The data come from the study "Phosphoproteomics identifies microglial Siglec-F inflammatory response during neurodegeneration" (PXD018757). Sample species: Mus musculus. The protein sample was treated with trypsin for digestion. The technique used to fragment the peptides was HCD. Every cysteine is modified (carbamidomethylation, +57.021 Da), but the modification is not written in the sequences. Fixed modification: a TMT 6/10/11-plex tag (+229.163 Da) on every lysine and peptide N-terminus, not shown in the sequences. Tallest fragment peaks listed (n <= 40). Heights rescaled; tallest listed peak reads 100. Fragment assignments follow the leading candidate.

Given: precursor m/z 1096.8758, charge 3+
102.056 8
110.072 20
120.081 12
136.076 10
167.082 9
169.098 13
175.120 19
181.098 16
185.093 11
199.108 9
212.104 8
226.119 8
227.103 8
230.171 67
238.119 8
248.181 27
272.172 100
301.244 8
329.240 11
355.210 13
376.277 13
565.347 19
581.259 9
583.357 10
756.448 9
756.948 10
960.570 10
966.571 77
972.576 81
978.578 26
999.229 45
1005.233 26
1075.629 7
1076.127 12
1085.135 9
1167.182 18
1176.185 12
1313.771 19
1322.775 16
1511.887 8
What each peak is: y_1 (175.120), y_2 (272.172), b_1 (329.240), y_3-H3PO4 (355.210), y_5-H3PO4 (565.347), b_10-H3PO4 (1511.887), b_10-H3PO4++ (756.448), a_1 (301.244), E immonium (102.056), whole tag (230.171), b_10-H3PO4++ M+1 (756.948)
Rank 1: VQS(ph)LEGEKLSPKS(ph)DIS(ph)PLT(ph)PR (0.45); alternatively VQSLEGEKLS(ph)PKS(ph)DIS(ph)PLT(ph)PR (0.15); alternatively VQS(ph)LEGEKLS(ph)PKSDIS(ph)PLT(ph)PR (0.05)